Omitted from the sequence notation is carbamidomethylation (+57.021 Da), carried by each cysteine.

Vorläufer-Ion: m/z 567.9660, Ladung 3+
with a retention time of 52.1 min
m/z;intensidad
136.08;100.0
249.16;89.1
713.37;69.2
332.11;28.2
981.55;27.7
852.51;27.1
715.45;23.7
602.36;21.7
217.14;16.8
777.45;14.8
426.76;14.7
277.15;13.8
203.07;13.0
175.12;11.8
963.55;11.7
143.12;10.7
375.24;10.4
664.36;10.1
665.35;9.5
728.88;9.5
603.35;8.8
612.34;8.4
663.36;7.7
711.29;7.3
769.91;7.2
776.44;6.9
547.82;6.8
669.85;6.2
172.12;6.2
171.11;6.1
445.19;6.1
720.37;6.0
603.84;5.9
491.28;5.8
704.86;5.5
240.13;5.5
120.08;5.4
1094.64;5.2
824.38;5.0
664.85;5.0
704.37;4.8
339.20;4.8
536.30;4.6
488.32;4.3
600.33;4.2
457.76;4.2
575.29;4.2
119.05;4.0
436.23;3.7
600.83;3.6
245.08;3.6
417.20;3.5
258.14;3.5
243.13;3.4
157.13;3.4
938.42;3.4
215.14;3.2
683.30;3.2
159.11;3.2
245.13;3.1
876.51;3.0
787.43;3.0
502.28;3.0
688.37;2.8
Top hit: YISDEIEHLNISLR 0.99
Modifications: none
Error: +1.7 ppm
Share of listed intensity explained: 71%
From protein: HigA family addiction module antidote protein (GPY51_10545, A0A6L9JND1)
Stretches of unproven order: S12-L13
Interpreted peaks: 136.08 is Imm-Y, 175.12 is y1, 203.07 is int(SD), 215.14 is int(EI-CO), 243.13 is int(EI), 245.08 is int(DE), 249.16 is a2, 277.15 is b2, 332.11 is int(SDE), 375.24 is y3, 426.76 is y7 2+, 445.19 is int(ISDE), 488.32 is y4, 491.28 is y8 2+, 547.82 is y9 2+, 602.36 is y5, 612.34 is y10 2+, 669.85 is y11 2+, 704.37 is y12-H2O 2+, 704.86 is y12-NH3 2+, 713.37 is y12 2+, 715.45 is y6, 769.91 is y13 2+, 852.51 is y7, 963.55 is y8-H2O, 981.55 is y8, 1094.64 is y9

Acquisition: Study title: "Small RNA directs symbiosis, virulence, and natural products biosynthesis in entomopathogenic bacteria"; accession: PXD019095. The sample under study is from Photorhabdus laumondii. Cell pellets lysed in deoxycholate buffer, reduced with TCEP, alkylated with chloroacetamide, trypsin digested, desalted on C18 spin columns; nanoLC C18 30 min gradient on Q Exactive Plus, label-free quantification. Protease used: trypsin.